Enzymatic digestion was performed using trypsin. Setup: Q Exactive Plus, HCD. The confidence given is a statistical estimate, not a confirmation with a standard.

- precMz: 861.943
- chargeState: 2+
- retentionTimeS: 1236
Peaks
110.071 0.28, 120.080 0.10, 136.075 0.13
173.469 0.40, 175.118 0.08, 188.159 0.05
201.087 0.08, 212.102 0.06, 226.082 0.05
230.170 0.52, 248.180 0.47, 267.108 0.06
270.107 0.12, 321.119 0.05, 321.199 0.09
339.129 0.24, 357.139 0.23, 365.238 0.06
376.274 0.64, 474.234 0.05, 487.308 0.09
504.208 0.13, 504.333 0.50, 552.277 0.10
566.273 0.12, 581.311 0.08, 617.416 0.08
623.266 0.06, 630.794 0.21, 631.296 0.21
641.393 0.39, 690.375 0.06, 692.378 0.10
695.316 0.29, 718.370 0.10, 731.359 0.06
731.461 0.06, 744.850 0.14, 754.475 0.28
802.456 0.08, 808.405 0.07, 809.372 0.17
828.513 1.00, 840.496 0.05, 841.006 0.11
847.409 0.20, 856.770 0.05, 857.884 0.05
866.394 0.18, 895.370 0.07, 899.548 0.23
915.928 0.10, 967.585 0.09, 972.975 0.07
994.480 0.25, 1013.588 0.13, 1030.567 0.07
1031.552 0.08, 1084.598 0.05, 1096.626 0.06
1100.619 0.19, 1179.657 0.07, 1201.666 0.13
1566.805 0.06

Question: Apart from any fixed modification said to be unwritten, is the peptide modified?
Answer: Modified: yes (acetylation on the N-terminus and a TMT 6/10/11-plex tag on K14).

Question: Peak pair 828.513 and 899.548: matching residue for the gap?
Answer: The difference is 71.035, which corresponds to alanine (A), residue mass 71.037.

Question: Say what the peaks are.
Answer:
imm F	120.080
b2	201.087
intact tag	230.170
b3-H2O	270.107
b4-H2O	357.139
y1	376.274
y2-NH3	487.308
b5-H2O	504.208
y2	504.333
y3	617.416
b6	623.266
y4	731.461
y5	828.513
b9	895.370
y6	899.548
y7	1013.588
y8	1100.619
y9	1201.666

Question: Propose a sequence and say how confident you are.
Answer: [+42.0106]-ASSSFTSNAPNLQK[+229.1629] (99%)

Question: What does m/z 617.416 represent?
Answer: At m/z 617.416 the ion is y3, which denotes the last 3 residues (LQK), charge 1+.

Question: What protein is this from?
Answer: Glutamine synthetase (CTHT_0003770, G0RZQ2, Chaetomium thermophilum), residues 2 to 15.

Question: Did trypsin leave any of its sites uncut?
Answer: It has none.

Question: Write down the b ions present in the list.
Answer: b2, b6 and b9.